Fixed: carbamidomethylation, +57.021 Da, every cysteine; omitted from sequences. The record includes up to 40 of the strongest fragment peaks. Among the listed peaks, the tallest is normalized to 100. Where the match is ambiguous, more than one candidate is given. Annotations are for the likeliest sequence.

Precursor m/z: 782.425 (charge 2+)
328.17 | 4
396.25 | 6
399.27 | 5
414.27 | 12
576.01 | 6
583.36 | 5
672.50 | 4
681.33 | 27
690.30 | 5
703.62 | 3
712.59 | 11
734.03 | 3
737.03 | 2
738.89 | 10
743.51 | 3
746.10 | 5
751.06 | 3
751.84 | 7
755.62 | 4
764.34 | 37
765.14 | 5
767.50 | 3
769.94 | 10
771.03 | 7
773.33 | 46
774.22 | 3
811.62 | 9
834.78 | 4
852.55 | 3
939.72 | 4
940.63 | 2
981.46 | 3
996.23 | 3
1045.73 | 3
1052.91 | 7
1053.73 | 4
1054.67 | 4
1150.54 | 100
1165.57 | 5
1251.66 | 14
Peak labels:
1150.54 y(10)
773.33 prec-H2O²⁺
681.33 y(12)-H2O²⁺
1251.66 y(11)
414.27 b(4)
712.59 y(6)
738.89 y(13)²⁺
811.62 y(7)
576.01 y(10)²⁺
396.25 b(4)-H2O
399.27 y(3)
1165.57 b(11)
583.36 y(5)
328.17 y(2)
981.46 b(9)
852.55 b(8)
Best match: SPQTPELVEALAFR[Label:13C(6)]
Confidence: high
Other candidates: none close
Calculated monoisotopic mass: 1562.8400 Da
Intensity explained: 66%
Species: Mus musculus
Precursor neutral mass: 1562.835 Da
Residues the ladder does not order: P2-Q3, P5-L7, A10-L11, F13-R14

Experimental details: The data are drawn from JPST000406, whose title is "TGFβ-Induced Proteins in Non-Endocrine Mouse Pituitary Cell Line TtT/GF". Sample organism: Mus musculus. The study asks which proteins are induced by TGFβ in the mouse pituitary cell line TtT/GF, which has folliculostellate and pericyte-like properties. SILAC was used: vehicle-treated cells in light medium were mixed with heavy-labelled cells treated with TGFβ or with the TGFβ receptor I inhibitor SB431542, in three experiments, with fractionated samples measured twice. Sample conditions: strain: TtT/GF; material: cultured cells; silac mix: vehicle (light) and SB431542 TGFβ receptor I inhibitor (heavy); fraction: fraction 4. Enzymatic digestion was performed using trypsin. Spectra from LTQ Orbitrap. Fragment m/z values are accurate only to about 0.5.